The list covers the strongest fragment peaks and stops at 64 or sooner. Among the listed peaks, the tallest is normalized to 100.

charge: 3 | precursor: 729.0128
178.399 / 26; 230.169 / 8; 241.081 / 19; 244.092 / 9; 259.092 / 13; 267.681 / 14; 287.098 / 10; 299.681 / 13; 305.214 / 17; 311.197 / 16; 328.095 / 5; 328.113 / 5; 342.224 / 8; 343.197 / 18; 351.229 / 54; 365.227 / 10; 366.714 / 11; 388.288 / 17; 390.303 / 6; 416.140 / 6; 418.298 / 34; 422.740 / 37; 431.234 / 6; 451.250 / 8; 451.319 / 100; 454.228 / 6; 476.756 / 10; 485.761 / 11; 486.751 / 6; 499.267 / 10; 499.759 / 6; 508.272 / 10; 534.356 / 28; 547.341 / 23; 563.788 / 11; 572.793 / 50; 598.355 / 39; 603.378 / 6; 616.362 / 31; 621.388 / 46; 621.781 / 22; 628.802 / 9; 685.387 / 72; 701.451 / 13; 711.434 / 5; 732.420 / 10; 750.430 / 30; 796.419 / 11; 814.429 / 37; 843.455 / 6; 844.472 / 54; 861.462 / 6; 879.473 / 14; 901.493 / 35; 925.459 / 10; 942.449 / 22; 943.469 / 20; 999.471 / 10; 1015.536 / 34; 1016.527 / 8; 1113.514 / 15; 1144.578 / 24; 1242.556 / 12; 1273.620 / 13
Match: [+304.2071]-LES[+79.9663]IDGNEEESM[+15.9949]K[+304.2071]
Confidence in the match: almost certain
Molecular formula: C75[13C]14H148N17[15N]4O37PS
Calculated monoisotopic mass: 2184.0154 Da
Mass error: +0.5 ppm
Bonds covered: 10 of 12
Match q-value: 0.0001
From protein: Gem-associated protein 5 (GEMIN5, Q8TEQ6)
Position in protein: 755-767
Precursor neutral mass: 2184.017 Da
Order not shown by the fragments: S3-D5
Ions assigned:
451.319: y1+
685.387: y3+
844.472: b5-H3PO4+
621.388: y3-CH4SO+
598.355: y2+
814.429: y4+
901.493: b6-H3PO4+
418.298: b1+
1015.536: b7-H3PO4+
616.362: b3-H3PO4+
750.430: y4-CH4SO+
534.356: y2-CH4SO+
1144.578: b8-H3PO4+
547.341: b2+
942.449: b5+
943.469: y5+
241.081: internal EE-H2O
343.197: y3++
305.214: tag ion
311.197: y3-CH4SO++
1113.514: b7+
879.473: y5-CH4SO+
267.681: y2-CH4SO++
299.681: y2++
1273.620: b9-H3PO4+
259.092: internal EE
1242.556: b8+
796.419: y4-H2O+
999.471: b6+
287.098: internal DGN
925.459: y5-H2O+
244.092: internal NE
390.303: a1+
416.140: internal DGNE

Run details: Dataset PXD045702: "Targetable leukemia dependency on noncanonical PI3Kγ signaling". organism=Homo sapiens. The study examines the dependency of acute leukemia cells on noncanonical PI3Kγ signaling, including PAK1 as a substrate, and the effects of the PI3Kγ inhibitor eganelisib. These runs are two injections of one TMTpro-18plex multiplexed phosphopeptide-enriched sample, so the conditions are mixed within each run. Sample conditions: extract: phosphopeptide enrichment (Fe-NTA). The peptides result from digestion with trypsin. Which instrument and fragmentation? Orbitrap Fusion Lumos and HCD.